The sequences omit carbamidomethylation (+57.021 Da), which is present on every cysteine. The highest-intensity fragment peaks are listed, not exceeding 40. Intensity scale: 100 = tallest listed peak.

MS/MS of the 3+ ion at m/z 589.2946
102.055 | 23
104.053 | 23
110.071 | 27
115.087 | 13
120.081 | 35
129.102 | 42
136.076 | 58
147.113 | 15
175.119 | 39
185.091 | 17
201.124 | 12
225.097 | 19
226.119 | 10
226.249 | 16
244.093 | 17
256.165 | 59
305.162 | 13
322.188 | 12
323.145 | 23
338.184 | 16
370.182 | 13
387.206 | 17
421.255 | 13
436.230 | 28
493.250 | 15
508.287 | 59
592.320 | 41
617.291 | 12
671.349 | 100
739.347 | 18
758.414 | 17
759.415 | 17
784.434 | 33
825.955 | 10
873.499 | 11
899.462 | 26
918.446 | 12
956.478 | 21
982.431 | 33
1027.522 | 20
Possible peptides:
- ANHLGVM[Oxidation]AGDIYSVFR (99%)
Bond coverage: 13 of 15
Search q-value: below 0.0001
Neutral mass: 1764.862 Da
Order not fixed by the main ion series: A1-H3
Peak assignments:
104.053  immonium M
110.071  immonium H
120.081  immonium F
136.076  immonium Y
175.119  y1
244.093  int. AGD
305.162  y2-NH3
322.188  y2
323.145  b3
370.182  b7²⁺
421.255  y3
436.230  b4
493.250  b5
508.287  y4
592.320  b6
671.349  y5
739.347  b7
784.434  y6
899.462  y7
918.446  b10-CH4SO
956.478  y8
982.431  b10
1027.522  y9

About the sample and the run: Cleavage enzyme: trypsin. The measurements were made on Orbitrap Exploris 480.